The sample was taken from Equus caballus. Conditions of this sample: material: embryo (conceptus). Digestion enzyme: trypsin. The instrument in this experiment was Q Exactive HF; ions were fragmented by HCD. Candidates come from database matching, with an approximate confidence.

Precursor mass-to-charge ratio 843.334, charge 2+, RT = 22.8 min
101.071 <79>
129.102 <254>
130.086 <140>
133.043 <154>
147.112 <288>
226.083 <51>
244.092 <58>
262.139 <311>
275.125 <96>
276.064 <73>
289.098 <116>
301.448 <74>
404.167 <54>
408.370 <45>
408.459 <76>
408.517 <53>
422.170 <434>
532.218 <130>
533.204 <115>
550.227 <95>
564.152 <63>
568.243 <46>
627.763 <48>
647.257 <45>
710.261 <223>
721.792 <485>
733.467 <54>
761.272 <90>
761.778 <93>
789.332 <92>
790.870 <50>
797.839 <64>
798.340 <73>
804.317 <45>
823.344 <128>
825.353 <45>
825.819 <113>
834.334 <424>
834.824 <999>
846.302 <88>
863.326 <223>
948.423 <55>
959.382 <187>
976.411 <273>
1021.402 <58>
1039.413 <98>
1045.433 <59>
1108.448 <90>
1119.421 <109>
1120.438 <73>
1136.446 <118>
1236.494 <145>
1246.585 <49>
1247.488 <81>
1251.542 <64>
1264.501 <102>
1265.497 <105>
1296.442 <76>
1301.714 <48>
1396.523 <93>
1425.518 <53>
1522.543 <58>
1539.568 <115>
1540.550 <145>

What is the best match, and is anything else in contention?
QDSC[Carbamidomethyl]RSELC[Carbamidomethyl]QC[Carbamidomethyl]DK
Match confidence: very strong, 99%

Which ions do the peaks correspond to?
y1 at 147.112, y2 at 262.139, y3 at 422.170, y4 at 550.227, y5 at 710.261, y6 at 823.344, y8 at 1039.413, y11++ at 721.792, b2 at 244.092, b5 at 647.257, b7 at 863.326, b8 at 976.411, b9 at 1136.446, b10 at 1264.501, b12 at 1539.568, y1-H2O at 129.102, y1-NH3 at 130.086, y4-H2O at 532.218, y4-NH3 at 533.204, y8-H2O at 1021.402, b2-H2O at 226.083, b7-NH3 at 846.302, b8-NH3 at 959.382, b9-NH3 at 1119.421, b10-NH3 at 1247.488, b12-NH3 at 1522.543, b12-H2O++ at 761.272, b12-NH3++ at 761.778, a1 at 101.071, a8 at 948.423, a9 at 1108.448, precursor-H2O++ at 834.334, precursor-NH3++ at 834.824, int. C[Carbamidomethyl]D at 276.064, int. C[Carbamidomethyl]Q at 289.098, int. SC[Carbamidomethyl]R at 404.167, int. C[Carbamidomethyl]QC[Carbamidomethyl]D at 564.152, C(cam) immonium at 133.043, b10 isotope at 1265.497

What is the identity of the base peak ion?
Identity of m/z 834.824: precursor-NH3++ - the whole peptide after loss of ammonia.

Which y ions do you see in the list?
y1, y2, y3, y4, y5, y6, y8 and y11.